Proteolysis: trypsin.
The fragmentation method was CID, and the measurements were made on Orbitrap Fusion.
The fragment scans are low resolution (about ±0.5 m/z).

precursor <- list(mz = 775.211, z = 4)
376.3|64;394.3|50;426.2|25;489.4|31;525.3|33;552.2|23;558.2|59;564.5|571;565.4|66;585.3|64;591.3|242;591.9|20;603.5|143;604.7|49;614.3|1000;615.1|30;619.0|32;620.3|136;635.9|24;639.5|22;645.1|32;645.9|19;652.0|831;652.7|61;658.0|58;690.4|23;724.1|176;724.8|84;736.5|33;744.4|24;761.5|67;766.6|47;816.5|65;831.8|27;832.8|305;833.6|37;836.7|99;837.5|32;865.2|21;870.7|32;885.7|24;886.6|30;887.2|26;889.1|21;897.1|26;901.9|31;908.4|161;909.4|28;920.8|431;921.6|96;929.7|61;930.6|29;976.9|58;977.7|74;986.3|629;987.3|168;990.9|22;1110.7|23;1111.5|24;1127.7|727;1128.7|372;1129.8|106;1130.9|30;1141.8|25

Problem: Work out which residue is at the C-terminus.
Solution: Lysine, K.

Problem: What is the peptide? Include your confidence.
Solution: (tmt)-VK(tmt)TPSFGISAPQVSIPDVNVNLK(tmt)
Estimated probability: 0.99

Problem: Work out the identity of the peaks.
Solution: 376.3 -> y1; 489.4 -> y2; 564.5 -> y8++; 603.5 -> y3; 604.7 -> y3 isotope; 724.1 -> b10++; 816.5 -> y5; 836.7 -> b12++; 920.8 -> b14-H2O++; 929.7 -> b14++; 986.3 -> b15++; 1127.7 -> y8; 1128.7 -> y8 isotope; 1141.8 -> b18++

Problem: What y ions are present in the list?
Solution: y1, y2, y3, y5 and y8.

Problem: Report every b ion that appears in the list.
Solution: b10, b12, b14, b15 and b18.

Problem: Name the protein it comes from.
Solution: Neuroblast differentiation-associated protein AHNAK (AHNAK, Q09666), residues 5182 to 5204.

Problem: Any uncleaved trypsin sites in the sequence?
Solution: 1, C-terminal to K2.